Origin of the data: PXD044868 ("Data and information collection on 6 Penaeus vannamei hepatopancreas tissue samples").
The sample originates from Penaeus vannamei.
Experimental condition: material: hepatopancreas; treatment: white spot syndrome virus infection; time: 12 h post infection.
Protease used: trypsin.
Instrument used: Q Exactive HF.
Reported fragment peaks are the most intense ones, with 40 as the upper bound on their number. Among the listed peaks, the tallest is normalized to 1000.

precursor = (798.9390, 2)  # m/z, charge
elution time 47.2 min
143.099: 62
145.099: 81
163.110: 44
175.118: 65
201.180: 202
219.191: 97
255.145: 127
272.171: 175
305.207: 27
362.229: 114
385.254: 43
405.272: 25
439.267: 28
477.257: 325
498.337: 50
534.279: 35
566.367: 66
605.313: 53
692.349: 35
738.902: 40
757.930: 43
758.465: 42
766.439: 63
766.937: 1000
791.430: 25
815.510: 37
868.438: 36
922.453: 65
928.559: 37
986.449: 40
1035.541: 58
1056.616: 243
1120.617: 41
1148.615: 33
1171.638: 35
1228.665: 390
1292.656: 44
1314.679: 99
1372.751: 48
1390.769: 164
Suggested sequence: [+304.2054]-GDGASM[+15.9949]FILLPR
ID confidence: secure
Modifications: an iTRAQ 8-plex tag on the N-terminus and oxidation on M6 | Elemental formula: C64[13C]7H117N18[15N]O20S | Monoisotopic mass: 1595.8648 Da | Matched intensity: 61% | Bond coverage: 10 of 11 | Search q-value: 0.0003 | Observed mass: 1595.863 Da
Explained peaks: 175.118: y1; 272.171: y2; 385.254: y3; 498.337: y4; 1120.617: y10; 362.229: b1; 477.257: b2; 534.279: b3; 605.313: b4; 692.349: b5; 986.449: b7; 255.145: y2-NH3; 928.559: y8-CH4SO; 1056.616: y10-CH4SO; 1171.638: y11-CH4SO; 922.453: b7-CH4SO; 1035.541: b8-CH4SO; 1148.615: b9-CH4SO; 766.937: parent-CH4SO^2